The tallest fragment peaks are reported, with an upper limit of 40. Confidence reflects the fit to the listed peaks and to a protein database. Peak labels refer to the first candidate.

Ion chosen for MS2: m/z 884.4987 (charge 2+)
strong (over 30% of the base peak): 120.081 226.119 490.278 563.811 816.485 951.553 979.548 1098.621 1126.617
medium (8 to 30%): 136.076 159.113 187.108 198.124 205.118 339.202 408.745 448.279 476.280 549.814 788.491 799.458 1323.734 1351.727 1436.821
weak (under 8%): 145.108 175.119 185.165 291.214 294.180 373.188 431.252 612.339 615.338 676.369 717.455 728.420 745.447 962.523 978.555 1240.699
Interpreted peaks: immonium F (120.081) | immonium Y (136.076) | tag ion (145.108) | y2-H2O (187.108) | internal PQ-CO (198.124) | y2 (205.118) | internal PQ (226.119) | internal PQI (339.202) | internal FPQ (373.188) | b2-NH3 (431.252) | b2 (448.279) | b7++ (490.278) | b8++ (563.811) | b9++ (612.339) | b4-NH3 (615.338) | b10++ (676.369) | a5 (717.455) | b5-NH3 (728.420) | b5 (745.447) | a6 (788.491) | b6-NH3 (799.458) | b6 (816.485) | a7 (951.553) | b7-NH3 (962.523) | b7 (979.548) | a8 (1098.621) | b8 (1126.617) | a10 (1323.734) | b10 (1351.727)
Shortlist:
1. (+144.10)-FRPSIAYFPQIVSV: 99%
Modifications: an iTRAQ 4-plex tag on the N-terminus; Formula: C83[13C]3H130N19[15N]O20; Calculated mass: 1766.9841 Da; Share of listed intensity explained: 89%; Bond coverage: 8 of 13; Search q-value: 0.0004; Peptide ends: one end was not made by the enzyme

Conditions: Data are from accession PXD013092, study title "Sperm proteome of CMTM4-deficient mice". In terms of species, the sample is from Mus musculus. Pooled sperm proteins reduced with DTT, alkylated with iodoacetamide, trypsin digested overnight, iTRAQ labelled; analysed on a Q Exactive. Sample details: material: sperm; itraq mix: Cmtm4 knockout and wild type. Enzyme used for proteolysis: trypsin. Data were collected on Q Exactive.